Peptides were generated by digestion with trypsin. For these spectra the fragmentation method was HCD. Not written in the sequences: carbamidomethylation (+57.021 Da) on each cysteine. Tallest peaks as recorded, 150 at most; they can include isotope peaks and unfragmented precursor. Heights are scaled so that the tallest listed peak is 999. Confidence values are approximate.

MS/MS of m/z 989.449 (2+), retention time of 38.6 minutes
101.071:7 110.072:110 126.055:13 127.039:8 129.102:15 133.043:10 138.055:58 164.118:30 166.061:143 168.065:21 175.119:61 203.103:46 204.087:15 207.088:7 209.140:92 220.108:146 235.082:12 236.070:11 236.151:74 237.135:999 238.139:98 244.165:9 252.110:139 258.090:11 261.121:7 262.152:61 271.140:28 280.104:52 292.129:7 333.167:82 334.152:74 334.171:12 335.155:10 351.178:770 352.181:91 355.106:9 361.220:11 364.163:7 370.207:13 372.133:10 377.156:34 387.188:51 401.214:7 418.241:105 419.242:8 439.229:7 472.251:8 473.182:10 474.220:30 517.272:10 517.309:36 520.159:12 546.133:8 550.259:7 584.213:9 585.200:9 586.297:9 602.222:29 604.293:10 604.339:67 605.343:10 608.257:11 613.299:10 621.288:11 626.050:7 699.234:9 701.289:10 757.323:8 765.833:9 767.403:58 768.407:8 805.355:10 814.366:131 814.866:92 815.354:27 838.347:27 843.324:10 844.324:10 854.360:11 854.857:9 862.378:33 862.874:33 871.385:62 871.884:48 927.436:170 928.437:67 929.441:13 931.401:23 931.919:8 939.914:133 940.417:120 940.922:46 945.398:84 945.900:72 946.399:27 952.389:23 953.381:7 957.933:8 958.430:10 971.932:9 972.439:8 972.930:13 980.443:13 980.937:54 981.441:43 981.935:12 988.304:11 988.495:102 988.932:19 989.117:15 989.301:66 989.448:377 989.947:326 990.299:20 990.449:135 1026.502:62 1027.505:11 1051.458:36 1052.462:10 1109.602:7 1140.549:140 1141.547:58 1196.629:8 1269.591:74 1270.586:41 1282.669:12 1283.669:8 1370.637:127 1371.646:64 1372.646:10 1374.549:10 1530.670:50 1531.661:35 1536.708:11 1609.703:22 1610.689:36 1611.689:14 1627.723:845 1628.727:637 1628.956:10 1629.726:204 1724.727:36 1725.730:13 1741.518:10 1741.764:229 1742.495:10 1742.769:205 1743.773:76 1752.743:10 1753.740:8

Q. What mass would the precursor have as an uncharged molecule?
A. Neutral mass: 1976.883 Da; formula: (m/z − 1.00728) × 2.

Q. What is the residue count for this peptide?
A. The peptide is 17 residues long.

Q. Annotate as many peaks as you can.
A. 110.072 [Imm-H] | 133.043 [Imm-C(cam)] | 175.119 [y1] | 209.140 [a2] | 237.135 [b2] | 238.139 [b2 M+1] | 252.110 [int(HN)] | 258.090 [int(PC)] | 262.152 [y2] | 333.167 [b3-H2O] | 334.152 [b3-NH3] | 334.171 [b3-H2O M+1] | 335.155 [b3-NH3 M+1] | 351.178 [b3] | 352.181 [b3 M+1] | 361.220 [y3] | 372.133 [int(NPC)] | 401.214 [y4-NH3] | 418.241 [y4] | 419.242 [y4 M+1] | 473.182 [int(NPCT)] | 517.309 [y5] | 602.222 [int(PCTEN)] | 604.339 [y6] | 605.343 [y6 M+1] | 608.257 [b5] | 701.289 [int(PCTENV)] | 757.323 [y13-NH3++] | 765.833 [y13++] | 767.403 [y7] | 768.407 [y7 M+1] | 805.355 [y14-H2O++] | 814.366 [y14++] | 814.866 [y14++ M+1] | 838.347 [b7] | 862.378 [y15-H2O++] | 862.874 [y15-H2O++ M+1] | 871.385 [y15++] | 871.884 [y15++ M+1] | 927.436 [y8] | 928.437 [y8 M+1] | 929.441 [y8 M+2] | 931.401 [y16-NH3++] | 939.914 [y16++] | 940.417 [y16++ M+1] | 940.922 [y16++ M+2] | 952.389 [b8] | 980.443 [precursor-H2O++] | 980.937 [precursor-NH3++] | 981.441 [precursor-NH3++ M+1] | 981.935 [precursor-NH3++ M+2] | 989.448 [precursor++] | 989.947 [precursor++ M+1] | 990.449 [precursor++ M+2] | 1026.502 [y9] | 1027.505 [y9 M+1] | 1051.458 [b9] | 1052.462 [b9 M+1] | 1140.549 [y10] | 1141.547 [y10 M+1] | 1269.591 [y11] | 1270.586 [y11 M+1] | 1370.637 [y12] | 1371.646 [y12 M+1] | 1372.646 [y12 M+2] | 1374.549 [b11] | 1530.670 [y13] | 1531.661 [y13 M+1] | 1609.703 [y14-H2O] | 1610.689 [y14-NH3] | 1611.689 [y14-NH3 M+1] | 1627.723 [y14] | 1628.727 [y14 M+1] | 1629.726 [y14 M+2] | 1724.727 [y15-NH3] | 1725.730 [y15-NH3 M+1] | 1741.764 [y15] | 1742.769 [y15 M+1] | 1743.773 [y15 M+2]

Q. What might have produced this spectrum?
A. VHNPCTENVCYSVGVSR, high, 99%

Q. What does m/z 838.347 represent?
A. What appears at m/z 838.347 is b7, namely the first 7 residues (VHNPCTE), charge 1+.